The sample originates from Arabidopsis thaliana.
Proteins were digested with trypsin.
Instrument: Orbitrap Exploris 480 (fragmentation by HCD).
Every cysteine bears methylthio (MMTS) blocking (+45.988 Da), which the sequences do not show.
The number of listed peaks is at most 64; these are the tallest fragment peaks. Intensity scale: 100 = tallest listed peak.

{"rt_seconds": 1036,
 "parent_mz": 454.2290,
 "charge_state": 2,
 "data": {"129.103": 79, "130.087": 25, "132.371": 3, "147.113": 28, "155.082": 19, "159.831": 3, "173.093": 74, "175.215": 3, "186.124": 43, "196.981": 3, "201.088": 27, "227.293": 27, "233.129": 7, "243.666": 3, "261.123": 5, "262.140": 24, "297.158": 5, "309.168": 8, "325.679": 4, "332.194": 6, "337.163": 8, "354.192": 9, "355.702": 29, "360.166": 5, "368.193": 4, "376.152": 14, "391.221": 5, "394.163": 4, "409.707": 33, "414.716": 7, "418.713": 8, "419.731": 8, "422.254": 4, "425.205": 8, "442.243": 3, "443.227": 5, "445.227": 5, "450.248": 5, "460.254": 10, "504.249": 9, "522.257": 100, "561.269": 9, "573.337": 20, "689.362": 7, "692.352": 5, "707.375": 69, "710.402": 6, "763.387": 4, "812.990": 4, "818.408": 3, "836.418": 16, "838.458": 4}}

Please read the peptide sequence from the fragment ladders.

For precursor m/z 454.2290 and charge 2+: neutral mass 906.443 Da.

Reading from the C-terminal end, the y series starts at water plus a proton (19.018):
y1 147.113: +128.095 = K
y2 262.140: +115.027 = D
y3 425.205: +163.065 = Y
y4 522.257: +97.052 = P
y6 707.375: +185.118 = perhaps G + K (order unknown)
y7 836.418: +129.043 = E
Remainder from the last y ion to MH+: 71.03 = A

These singly charged ions give only part of the sequence: AE[gap 185.118]PYDK.

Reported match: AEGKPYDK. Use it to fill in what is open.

185.118: GK, 185.116 by calculation
The peptide's calculated mass is 906.445 Da.

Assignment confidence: 0.99
Explained peaks: y1-H2O = 129.103 | y1-NH3 = 130.087 | y1 = 147.113 | a2 = 173.093 | internal GK = 186.124 | b2 = 201.088 | b5-H2O++ = 233.129 | internal PY = 261.123 | y2 = 262.140 | y5++ = 325.679 | y6++ = 354.192 | b4-H2O = 368.193 | internal PYD = 376.152 | y7-H2O++ = 409.707 | y7++ = 418.713 | y3 = 425.205 | precursor-H2O++ = 445.227 | y4-H2O = 504.249 | y4 = 522.257 | y6-H2O = 689.362 | y6 = 707.375 | y7-H2O = 818.408 | y7 = 836.418